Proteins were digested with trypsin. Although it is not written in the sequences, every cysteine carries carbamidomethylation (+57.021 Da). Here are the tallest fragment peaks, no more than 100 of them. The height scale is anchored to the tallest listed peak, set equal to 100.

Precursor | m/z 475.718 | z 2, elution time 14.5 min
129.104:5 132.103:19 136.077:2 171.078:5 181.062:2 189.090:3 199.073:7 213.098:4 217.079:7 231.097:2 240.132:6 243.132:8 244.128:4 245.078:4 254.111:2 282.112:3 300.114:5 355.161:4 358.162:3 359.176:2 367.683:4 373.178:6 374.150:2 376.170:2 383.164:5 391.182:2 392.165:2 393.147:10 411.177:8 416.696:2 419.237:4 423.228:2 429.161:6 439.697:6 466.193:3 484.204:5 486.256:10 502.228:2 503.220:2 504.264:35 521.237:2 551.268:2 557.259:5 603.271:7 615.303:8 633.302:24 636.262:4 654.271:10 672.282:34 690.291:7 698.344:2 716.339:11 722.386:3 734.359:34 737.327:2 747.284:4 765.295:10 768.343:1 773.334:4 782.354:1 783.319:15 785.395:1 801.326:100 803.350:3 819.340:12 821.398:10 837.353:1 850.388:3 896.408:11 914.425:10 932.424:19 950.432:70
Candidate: ESTEKDEL, secure
Calculated monoisotopic mass: 949.4240 Da
Bonds covered: 7 of 7
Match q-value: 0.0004
Order taken from the database: none
Assignments: 801.326 (b7-18); 950.432 (parent); 504.264 (y4); 672.282 (b6-18); 734.359 (y6); 633.302 (y5); 132.103 (y1); 819.340 (b7); 716.339 (y6-18); 486.256 (y4-18); 821.398 (y7); 243.132 (y2-18); 615.303 (y5-18); 217.079 (b2); 199.073 (b2-18); 690.291 (b6); 429.161 (b4-18); 300.114 (b3-18); 557.259 (b5-18); 367.683 (y6(2+)); 244.128 (y4-17(2+)); 245.078 (internal DE); 189.090 (a2); 358.162 (y3-18); 376.170 (y3); 231.097 (internal TE); 359.176 (y6-17(2+))